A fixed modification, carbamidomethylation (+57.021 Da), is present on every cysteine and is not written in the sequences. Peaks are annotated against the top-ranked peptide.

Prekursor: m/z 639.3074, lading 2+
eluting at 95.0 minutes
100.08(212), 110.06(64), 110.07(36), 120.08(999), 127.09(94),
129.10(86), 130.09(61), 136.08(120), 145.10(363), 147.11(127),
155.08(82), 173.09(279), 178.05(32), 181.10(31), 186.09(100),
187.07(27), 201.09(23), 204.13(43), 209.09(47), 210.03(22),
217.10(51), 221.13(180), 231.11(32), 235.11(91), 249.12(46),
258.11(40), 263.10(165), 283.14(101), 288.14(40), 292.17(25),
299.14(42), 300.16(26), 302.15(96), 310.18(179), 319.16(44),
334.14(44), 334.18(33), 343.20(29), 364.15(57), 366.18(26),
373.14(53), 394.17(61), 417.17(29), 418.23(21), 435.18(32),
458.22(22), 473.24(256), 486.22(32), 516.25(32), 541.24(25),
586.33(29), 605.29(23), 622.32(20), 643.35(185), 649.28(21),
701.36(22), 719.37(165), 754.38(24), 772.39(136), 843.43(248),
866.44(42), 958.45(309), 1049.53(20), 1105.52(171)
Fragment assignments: 147.11 -> y1 +K, 310.18 -> y2 +Y, 473.24 -> y3 +Y, 586.33 -> y4 +I, 643.35 -> y5 +G, 772.39 -> y6 +E, 843.43 -> y7 +A, 958.45 -> y8 +D, 1105.52 -> y9 +F, 173.09 -> b2 +AT, 435.18 -> b4 +FD, 129.10 -> y1-18, 130.09 -> y1-17, 754.38 -> y6-18, 155.08 -> b2-18, 302.15 -> b3-18, 417.17 -> b4-18, 145.10 -> a2, 292.17 -> a3, 187.07 -> internal DA, 201.09 -> internal AE, 221.13 -> internal TF-28, 231.11 -> internal TF-18, 235.11 -> internal FD-28, 249.12 -> internal TF, 258.11 -> internal AEG, 263.10 -> internal FD, 300.16 -> internal EGI, 334.14 -> internal FDA, 334.18 -> internal GIY, 364.15 -> internal TFD, 373.14 -> internal DAEG, 120.08 -> F immonium, 136.08 -> Y immonium
Assignment: ATFDAEGIYYK 99%
Modifications: none
Monoisotopic mass: 1276.5976 Da
Error: +2.1 ppm
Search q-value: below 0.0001
Protein: Uncharacterized protein (LtaPh_2808600, A0A640KKI8)
Residues: 415-425
Taxon: Leishmania tarentolae
Precursor neutral mass: 1276.600 Da

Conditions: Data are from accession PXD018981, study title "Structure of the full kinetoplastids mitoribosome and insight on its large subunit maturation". Species in the dataset: Leishmania tarentolae and Trypanosoma cruzi cruzi. For digestion, trypsin was used. The spectra come from Q Exactive, and fragmentation was by HCD.